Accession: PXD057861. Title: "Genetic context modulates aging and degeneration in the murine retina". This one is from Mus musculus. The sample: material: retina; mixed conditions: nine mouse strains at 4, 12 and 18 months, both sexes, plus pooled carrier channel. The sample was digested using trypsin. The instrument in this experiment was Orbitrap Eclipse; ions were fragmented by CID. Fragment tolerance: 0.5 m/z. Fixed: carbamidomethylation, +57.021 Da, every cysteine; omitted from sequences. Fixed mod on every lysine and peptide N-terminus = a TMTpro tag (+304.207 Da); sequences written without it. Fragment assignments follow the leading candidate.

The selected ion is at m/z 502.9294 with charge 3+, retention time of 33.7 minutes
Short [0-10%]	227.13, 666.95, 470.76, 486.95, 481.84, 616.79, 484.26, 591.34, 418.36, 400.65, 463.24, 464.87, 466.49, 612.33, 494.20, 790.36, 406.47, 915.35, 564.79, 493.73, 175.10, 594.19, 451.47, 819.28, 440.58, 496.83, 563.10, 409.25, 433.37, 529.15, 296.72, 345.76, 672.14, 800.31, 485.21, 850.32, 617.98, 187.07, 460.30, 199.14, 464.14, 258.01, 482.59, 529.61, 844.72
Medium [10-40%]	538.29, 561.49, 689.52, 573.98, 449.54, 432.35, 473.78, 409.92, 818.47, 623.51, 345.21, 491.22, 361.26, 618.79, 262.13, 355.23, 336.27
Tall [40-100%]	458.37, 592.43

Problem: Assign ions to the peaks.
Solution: 175.10: y(1), 262.13: y(2), 345.21: y(6)++ or b(4)++, 361.26: y(3), 406.47: b(1), 409.92: y(7)++ or b(5)++, 432.35: y(4), 433.37: y(4) isotope, 449.54: y(8)-H2O++, 458.37: y(8)++, 463.24: b(2), 464.14: b(2) isotope, 464.87: b(6)-H2O++, 473.78: b(6)++, 538.29: b(7)++, 561.49: y(5), 573.98: b(8)++, 592.43: b(3), 623.51: b(9)++, 666.95: b(10)++, 689.52: y(6) or b(4), 818.47: y(7) or b(5)

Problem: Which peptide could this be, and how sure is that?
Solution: TGEPEQEAVSR
Match probability: 0.99
Also possible: none

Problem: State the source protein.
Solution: Drebrin-like protein (Dbnl, Q62418), residues 240 to 250.

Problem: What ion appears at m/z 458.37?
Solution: The peak at m/z 458.37 is assigned to y(8)++, which represents the last 8 residues (PEQEAVSR), charge 2+.

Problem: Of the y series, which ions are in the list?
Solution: y1, y2, y3, y4, y5 and y8.

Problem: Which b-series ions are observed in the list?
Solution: b1, b2, b3, b6, b7, b8, b9 and b10.